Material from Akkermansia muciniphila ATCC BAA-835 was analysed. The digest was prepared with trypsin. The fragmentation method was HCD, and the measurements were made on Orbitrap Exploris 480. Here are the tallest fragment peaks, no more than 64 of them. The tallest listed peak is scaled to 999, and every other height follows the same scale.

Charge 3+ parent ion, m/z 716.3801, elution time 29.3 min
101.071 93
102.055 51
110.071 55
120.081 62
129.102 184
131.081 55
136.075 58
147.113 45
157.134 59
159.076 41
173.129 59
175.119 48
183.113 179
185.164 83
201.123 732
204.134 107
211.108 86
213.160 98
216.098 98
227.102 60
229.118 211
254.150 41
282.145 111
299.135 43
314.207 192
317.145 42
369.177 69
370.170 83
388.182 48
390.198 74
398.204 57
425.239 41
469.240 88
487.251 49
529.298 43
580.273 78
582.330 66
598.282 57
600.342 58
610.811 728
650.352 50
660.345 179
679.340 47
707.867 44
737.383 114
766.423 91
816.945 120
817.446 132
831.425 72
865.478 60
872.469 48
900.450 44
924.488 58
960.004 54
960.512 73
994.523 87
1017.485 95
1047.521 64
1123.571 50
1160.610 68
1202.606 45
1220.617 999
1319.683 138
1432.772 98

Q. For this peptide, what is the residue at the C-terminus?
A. That is lysine (K).

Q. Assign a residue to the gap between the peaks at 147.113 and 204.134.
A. The difference is 57.021, which corresponds to glycine (G), residue mass 57.021.

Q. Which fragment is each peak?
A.
ion	m/z
imm Q	101.071
a1	102.055
imm F	120.081
y1-18	129.102
int(AS-28)	131.081
y1	147.113
int(AS)	159.076
int(VL-28)	185.164
a2	201.123
y2	204.134
b2-18	211.108
int(VL)	213.160
int(SQ)	216.098
int(PE)	227.102
b2	229.118
b3-18	282.145
int(SQT-18)	299.135
int(TVL)	314.207
int(SQT)	317.145
b4-18	369.177
int(ASQT)	388.182
y4	390.198
b6-18	598.282
y11^2	610.811
y6	650.352
y12^2	660.345
y7	737.383
y14^2	766.423
y15^2	816.945
y15^2 iso1	817.446
y8	865.478
y16-17^2	872.469
y17^2	924.488
y18^2	960.004
y18^2 iso1	960.512
y9	994.523
y10	1123.571
y11-18	1202.606
y11	1220.617
y12	1319.683
y13	1432.772

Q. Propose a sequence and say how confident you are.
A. EVASQTVLVPEEKSFLGEGK
Assignment confidence: very high

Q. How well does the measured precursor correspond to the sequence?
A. Error +1.3 ppm vs. calculated m/z 716.3792.

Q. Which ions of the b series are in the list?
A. b2.

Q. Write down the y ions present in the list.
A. y1, y2, y4, y6, y7, y8, y9, y10, y11, y12, y13, y14, y15, y17 and y18.